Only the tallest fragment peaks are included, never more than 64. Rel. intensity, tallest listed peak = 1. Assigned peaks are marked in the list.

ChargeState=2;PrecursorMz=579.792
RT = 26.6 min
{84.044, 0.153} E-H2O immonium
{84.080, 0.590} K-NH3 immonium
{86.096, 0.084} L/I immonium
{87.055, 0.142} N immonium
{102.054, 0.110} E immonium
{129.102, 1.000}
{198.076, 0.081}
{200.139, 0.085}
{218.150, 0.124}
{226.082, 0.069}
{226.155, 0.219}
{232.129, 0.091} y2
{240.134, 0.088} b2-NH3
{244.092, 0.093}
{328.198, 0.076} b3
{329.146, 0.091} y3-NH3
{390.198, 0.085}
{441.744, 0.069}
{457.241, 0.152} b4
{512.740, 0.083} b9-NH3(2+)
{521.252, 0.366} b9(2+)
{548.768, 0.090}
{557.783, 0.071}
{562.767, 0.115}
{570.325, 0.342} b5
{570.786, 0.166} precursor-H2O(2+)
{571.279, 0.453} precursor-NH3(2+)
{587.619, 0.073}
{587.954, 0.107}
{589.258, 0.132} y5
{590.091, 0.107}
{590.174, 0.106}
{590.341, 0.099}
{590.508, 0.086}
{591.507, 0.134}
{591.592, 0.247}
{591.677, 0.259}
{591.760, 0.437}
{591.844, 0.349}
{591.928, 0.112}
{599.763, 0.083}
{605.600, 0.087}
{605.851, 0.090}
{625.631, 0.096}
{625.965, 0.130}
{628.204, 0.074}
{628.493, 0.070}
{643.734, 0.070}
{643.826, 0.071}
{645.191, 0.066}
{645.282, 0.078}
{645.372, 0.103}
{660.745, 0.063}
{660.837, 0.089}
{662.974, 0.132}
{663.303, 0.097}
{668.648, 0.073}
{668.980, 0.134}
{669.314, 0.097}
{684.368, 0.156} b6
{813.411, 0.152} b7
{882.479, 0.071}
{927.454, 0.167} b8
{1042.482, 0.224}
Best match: KQAEINENNV
Assignment confidence: 99%
Chemical formula: C47H79N15O19
Source protein: MAP3K12-binding inhibitory protein 1 (MBIP, Q9NS73)
Neutral mass: 1157.569 Da

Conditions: Organism: Homo sapiens. Recorded for this sample: run type: fraction series; strain: SK-N-MC expressing HLA-A*02:01; material: cells; health: Ewing sarcoma; treatment: interferon gamma; dose: 100 IU/mL; time: 24 h; extract: HLA class I peptides (bb7.2 immunoprecipitation); fraction: 9. Peptides analyzed as is, no protease digest. Instrument and fragmentation method: Orbitrap Fusion, HCD.